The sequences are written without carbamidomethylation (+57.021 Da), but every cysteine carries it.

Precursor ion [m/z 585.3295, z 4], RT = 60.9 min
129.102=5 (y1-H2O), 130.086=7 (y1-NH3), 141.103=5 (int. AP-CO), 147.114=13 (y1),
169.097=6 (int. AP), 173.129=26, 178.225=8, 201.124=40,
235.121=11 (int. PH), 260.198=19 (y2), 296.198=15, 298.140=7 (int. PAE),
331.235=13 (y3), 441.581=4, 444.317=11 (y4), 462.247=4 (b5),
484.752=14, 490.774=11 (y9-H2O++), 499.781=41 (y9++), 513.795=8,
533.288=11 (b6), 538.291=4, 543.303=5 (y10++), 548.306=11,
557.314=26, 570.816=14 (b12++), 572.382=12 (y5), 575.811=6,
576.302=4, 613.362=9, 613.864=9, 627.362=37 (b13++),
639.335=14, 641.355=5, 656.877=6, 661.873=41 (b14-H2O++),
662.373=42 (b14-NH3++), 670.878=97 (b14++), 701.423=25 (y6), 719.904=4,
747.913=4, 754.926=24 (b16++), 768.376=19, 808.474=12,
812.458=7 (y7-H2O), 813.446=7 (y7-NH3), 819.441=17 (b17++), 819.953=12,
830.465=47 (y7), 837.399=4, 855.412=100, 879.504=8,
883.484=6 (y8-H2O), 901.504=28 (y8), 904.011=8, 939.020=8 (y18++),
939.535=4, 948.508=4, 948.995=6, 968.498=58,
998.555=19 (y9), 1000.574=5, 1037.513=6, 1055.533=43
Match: AGVPHAPVRTPGLSPAEEQLALK, confident, 99%
Order taken from the database: A1-H5, P7-G12
Likely co-fragmented peptide: LSISETYDLK, 2+, precursor 584.81. Ions: b2 (201.124), y4 (538.291), y5 (639.335), y6 (768.376), y7 (855.412), y8 (968.498), y9 (1055.533)

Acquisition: For digestion, trypsin was used. Instrument: Orbitrap Fusion Lumos (fragmentation by HCD).